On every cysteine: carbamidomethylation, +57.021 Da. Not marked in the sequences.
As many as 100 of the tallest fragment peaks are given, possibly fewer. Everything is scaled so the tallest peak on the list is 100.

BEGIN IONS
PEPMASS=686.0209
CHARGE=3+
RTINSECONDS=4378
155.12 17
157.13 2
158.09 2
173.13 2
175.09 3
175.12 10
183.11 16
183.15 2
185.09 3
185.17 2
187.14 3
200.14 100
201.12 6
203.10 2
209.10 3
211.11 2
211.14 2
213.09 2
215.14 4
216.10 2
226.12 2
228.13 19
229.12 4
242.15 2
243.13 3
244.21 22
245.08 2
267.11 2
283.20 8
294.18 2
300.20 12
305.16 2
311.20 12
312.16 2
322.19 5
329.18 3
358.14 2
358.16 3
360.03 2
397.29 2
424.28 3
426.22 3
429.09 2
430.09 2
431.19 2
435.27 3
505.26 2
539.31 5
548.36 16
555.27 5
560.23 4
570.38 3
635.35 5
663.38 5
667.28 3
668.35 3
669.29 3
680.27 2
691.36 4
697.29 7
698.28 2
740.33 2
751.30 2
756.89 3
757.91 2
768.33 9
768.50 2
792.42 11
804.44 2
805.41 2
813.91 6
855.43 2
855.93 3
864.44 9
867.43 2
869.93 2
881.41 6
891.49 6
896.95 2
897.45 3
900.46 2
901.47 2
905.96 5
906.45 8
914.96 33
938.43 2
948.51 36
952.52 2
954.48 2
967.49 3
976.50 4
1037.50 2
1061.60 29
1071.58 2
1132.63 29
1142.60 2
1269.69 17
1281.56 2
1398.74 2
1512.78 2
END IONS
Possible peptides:
1. NITTNNEHALGVEDLLFR (almost certain, 99%)
Modified residues: none
Error: +1.1 ppm
Matched intensity: 66%
Organism: Entamoeba histolytica
Measured neutral mass: 2055.041 Da
Fragment annotation: 175.12 y1, 322.19 y2, 435.27 y3, 548.36 y4, 663.38 y5, 792.42 y6, 891.49 y7, 948.51 y8, 1061.60 y9, 1132.63 y10, 1269.69 y11, 635.35 y11(2+), 1398.74 y12, 1512.78 y13, 756.89 y13(2+), 813.91 y14(2+), 864.44 y15(2+), 914.96 y16(2+), 228.13 b2, 329.18 b3, 158.09 y1-NH3, 305.16 y2-NH3, 691.36 y12-NH3(2+), 805.41 y14-NH3(2+), 855.43 y15-H2O(2+), 855.93 y15-NH3(2+), 905.96 y16-H2O(2+), 906.45 y16-NH3(2+), 211.11 b2-NH3, 312.16 b3-NH3, 200.14 a2, 185.09 internal-TT-H2O, 187.14 internal-IT-CO, 201.12 internal-VE-CO, 203.10 internal-TT, 209.10 internal-HA, 215.14 internal-IT, 216.10 internal-TN, 229.12 internal-VE, 242.15 internal-ALG, 245.08 internal-ED, 267.11 internal-EH, 358.14 internal-NNE, 358.16 internal-EDL, 431.19 internal-TTNN

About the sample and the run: The sample under study is from Entamoeba histolytica HM-1:IMSS. The sample: strain: HM-1:IMSS; material: trophozoites; genotype: empty vector (pEhEx-HA mock); treatment: DSP crosslinking; medium: BIS medium; extract: anti-HA co-immunoprecipitation eluate. Digestion protease: trypsin. Instrument = Orbitrap Fusion Lumos.